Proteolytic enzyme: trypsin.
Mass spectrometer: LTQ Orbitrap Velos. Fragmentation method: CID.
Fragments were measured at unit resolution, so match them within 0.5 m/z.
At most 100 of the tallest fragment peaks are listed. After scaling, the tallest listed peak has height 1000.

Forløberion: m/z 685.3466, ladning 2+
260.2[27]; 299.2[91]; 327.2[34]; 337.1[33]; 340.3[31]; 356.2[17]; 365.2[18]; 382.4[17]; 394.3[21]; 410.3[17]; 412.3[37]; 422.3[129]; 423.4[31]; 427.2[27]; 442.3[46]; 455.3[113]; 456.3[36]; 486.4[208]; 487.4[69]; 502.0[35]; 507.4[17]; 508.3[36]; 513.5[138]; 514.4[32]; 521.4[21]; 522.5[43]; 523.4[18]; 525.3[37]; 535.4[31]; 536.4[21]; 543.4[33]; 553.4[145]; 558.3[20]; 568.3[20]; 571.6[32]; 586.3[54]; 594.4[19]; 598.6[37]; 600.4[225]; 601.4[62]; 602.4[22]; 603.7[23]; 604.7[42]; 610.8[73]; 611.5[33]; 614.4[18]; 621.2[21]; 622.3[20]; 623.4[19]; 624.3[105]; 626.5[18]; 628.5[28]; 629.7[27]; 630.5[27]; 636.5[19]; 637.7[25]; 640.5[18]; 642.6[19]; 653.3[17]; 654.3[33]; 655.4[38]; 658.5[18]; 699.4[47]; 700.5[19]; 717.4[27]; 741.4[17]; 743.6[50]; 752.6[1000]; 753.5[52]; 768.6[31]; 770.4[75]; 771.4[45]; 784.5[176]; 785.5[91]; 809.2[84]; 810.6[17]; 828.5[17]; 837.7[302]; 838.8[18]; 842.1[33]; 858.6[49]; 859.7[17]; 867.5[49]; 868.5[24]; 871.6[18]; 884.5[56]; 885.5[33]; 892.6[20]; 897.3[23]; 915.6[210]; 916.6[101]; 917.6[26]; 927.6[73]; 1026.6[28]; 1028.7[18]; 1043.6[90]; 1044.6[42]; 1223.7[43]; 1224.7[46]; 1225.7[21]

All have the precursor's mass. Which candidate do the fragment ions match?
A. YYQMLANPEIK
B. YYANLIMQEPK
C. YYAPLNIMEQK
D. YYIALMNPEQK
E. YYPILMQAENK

Final answer: A, YYQMLANPEIK. Per candidate, the matched b and y ions number 15 for A, 7 for B, 7 for C, 7 for D and 5 for E.

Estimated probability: 0.99
Peak labels: y2 (260.2) | a2 (299.2) | b2 (327.2) | a3 (427.2) | b3 (455.3) | b3 isotope (456.3) | y4 (486.4) | y4 isotope (487.4) | y9-H2O²⁺ (513.5) | b4 (586.3) | y5 (600.4) | y5 isotope (601.4) | b5 (699.4) | b5 isotope (700.5) | b6 (770.4) | b6 isotope (771.4) | y7 (784.5) | y7 isotope (785.5) | b7-NH3 (867.5) | b7-NH3 isotope (868.5) | b7 (884.5) | b7 isotope (885.5) | y8 (915.6) | y8 isotope (916.6) | y9-NH3 (1026.6) | y9 (1043.6) | y9 isotope (1044.6) | b10 (1223.7)